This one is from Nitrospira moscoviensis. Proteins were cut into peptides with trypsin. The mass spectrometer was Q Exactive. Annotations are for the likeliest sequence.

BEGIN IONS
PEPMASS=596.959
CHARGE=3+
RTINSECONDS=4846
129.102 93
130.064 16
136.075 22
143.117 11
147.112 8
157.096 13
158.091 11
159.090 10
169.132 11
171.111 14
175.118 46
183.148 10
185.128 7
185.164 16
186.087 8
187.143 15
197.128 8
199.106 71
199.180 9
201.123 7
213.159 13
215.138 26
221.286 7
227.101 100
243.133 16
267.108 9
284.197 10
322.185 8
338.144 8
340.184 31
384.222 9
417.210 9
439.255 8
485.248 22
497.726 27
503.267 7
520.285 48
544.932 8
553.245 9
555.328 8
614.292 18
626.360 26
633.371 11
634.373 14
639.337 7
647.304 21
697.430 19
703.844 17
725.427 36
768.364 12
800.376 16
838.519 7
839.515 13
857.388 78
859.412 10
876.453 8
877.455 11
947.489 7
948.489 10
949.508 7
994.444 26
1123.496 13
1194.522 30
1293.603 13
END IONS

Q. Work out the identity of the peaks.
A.
  129.102 a2
  136.075 imm. Y
  143.117 int. VA-CO
  157.096 b2
  158.091 y1-NH3
  159.090 imm. W
  169.132 int. VP-CO
  171.111 int. VA
  175.118 y1
  185.164 int. IV-CO
  197.128 int. VP
  199.106 int. PE-CO
  213.159 int. IV
  227.101 int. PE
  243.133 y3 2+
  267.108 int. EH
  284.197 int. IVA
  322.185 y2
  338.144 int. AEH
  340.184 int. PEI
  439.255 int. VPEI
  485.248 y3
  497.726 y7 2+
  544.932 y13 3+
  553.245 y8-H2O 2+
  614.292 y4
  647.304 y10 2+
  703.844 y11 2+
  768.364 y12 2+
  800.376 y5
  857.388 y6
  994.444 y7
  1123.496 y8
  1194.522 y9
  1293.603 y10

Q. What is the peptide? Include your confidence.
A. {"GVPEIVAEHGWEYFR": "confident, 99%"}
Probable co-eluting peptide: RLEVGAVLANEIPTFR [z=3] - y4 520.285, b6 626.360, y5 633.371, b7 725.427, y7 876.453, y8 947.489